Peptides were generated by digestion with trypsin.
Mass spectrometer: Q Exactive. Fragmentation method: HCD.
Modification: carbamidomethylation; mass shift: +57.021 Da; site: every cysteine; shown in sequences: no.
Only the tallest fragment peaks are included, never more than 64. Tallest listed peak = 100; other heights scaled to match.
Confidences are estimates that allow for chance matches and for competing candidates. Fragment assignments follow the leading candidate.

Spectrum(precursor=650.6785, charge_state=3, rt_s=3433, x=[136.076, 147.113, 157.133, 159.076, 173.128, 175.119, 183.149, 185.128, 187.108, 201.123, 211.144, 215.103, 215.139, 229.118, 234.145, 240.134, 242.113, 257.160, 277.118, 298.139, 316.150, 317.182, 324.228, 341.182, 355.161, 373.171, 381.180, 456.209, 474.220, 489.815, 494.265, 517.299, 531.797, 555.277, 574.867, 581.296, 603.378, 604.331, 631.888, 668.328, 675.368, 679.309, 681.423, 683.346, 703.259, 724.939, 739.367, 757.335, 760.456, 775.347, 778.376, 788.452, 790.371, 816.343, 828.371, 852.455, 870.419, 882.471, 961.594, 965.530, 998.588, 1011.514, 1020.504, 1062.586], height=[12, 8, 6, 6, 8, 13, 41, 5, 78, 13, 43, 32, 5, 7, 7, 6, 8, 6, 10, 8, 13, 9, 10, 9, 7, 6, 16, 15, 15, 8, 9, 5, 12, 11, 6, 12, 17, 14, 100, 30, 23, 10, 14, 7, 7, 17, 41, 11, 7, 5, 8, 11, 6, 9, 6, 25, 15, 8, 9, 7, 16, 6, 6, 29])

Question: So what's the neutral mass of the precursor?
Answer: First m/z − 1.00728, then × 3: 1949.014 Da.

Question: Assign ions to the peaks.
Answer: y1 +K at 147.113; y2 +S at 234.145; y3 +M[Oxidation] at 381.180; y4 +I at 494.265; y5 +S at 581.296; y6 +S at 668.328; y7 +A at 739.367; y8 +I at 852.455; y9 +L at 965.530; y10 +P at 1062.586; y10 2+ at 531.797; b2 +DV at 215.103; b3 +T at 316.150; b4 +G at 373.171; b5 +T at 474.220; b8 +VDS at 775.347; y3-CH4SO at 317.182; y5-CH4SO at 517.299; y6-CH4SO at 604.331; y7-CH4SO at 675.368; y8-CH4SO at 788.452; y10-CH4SO at 998.588; b3-H2O at 298.139; b4-H2O at 355.161; b5-H2O at 456.209; b6-H2O at 555.277; b8-H2O at 757.335; b9-H2O at 870.419; a2 at 187.108; internal IA-CO at 157.133; internal TG at 159.076; internal VT-CO at 173.128; internal IP-CO at 183.149; internal IA at 185.128; internal VT at 201.123; internal IP at 211.144; internal IPL at 324.228

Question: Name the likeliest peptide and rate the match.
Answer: DVTGTVDSIPLIASSIM[Oxidation]SK
Est. probability: 99%

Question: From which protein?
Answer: Pyrimidine-nucleoside phosphorylase (Cthe_0678, A3DD84, Acetivibrio thermocellus), residues 169 to 187.

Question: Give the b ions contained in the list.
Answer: b2, b3, b4, b5 and b8.